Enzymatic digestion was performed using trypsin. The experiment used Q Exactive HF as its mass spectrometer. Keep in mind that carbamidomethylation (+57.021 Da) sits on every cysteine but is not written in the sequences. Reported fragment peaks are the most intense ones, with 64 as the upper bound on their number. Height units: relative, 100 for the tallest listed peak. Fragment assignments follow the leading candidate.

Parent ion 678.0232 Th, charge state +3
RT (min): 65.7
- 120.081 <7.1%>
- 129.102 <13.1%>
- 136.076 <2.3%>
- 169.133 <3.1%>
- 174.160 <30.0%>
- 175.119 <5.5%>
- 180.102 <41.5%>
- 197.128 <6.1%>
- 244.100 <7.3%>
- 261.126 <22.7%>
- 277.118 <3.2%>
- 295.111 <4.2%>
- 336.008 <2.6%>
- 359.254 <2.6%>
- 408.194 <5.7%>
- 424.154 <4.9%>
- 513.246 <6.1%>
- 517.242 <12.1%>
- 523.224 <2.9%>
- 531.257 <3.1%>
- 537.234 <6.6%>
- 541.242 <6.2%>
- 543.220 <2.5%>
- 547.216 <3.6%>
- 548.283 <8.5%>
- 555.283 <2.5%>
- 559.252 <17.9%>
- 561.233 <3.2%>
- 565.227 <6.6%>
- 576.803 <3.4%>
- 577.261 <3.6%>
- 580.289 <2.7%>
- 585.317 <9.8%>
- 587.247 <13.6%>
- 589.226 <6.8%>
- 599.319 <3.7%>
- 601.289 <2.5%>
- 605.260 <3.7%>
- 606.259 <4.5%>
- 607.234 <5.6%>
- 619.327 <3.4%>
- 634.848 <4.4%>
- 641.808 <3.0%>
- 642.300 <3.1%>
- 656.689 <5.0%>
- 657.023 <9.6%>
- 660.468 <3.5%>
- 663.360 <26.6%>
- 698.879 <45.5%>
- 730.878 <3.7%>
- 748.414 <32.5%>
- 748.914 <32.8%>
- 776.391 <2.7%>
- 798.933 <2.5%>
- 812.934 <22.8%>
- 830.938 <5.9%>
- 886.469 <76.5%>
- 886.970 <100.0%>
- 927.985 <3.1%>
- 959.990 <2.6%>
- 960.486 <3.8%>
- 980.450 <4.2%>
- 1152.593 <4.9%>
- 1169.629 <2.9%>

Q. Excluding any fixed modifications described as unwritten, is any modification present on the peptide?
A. Yes. Modification list: oxidation on M2.

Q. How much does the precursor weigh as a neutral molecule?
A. In daltons, 2031.048, from (m/z − 1.00728) × 3.

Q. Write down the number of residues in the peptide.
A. The peptide has 18 residues.

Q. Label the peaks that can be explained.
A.
175.119	y1 +R
1169.629	y10
585.317	y10²⁺
634.848	y11²⁺ +V
663.360	y12²⁺ +G
698.879	y13²⁺ +A
748.414	y14²⁺ +V
812.934	y15²⁺ +E
886.469	y16²⁺ +F
959.990	y17²⁺ +M[Oxidation]
261.126	b2 +IM[Oxidation]
408.194	b3 +F
537.234	b4 +E
960.486	b9
1152.593	y10-NH3
576.803	y10-NH3²⁺
927.985	y17-CH4SO²⁺
197.128	b2-CH4SO
656.689	precursor-CH4SO³⁺
424.154	int(M[Oxidation]FE)
523.224	int(M[Oxidation]FEV)
120.081	immonium F
657.023	precursor-CH4SO³⁺ 13C
748.914	y14²⁺ 13C
886.970	y16²⁺ 13C

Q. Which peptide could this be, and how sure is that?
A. IM[Oxidation]FEVAGVPEEVAREALR (very high, 99%)

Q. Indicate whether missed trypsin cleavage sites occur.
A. 1 skipped, after R14.

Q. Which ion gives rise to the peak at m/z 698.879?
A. m/z 698.879, ion y13²⁺, the last 13 residues (AGVPEEVAREALR), charge 2+.

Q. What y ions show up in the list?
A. y1, y10, y11, y12, y13, y14, y15, y16 and y17.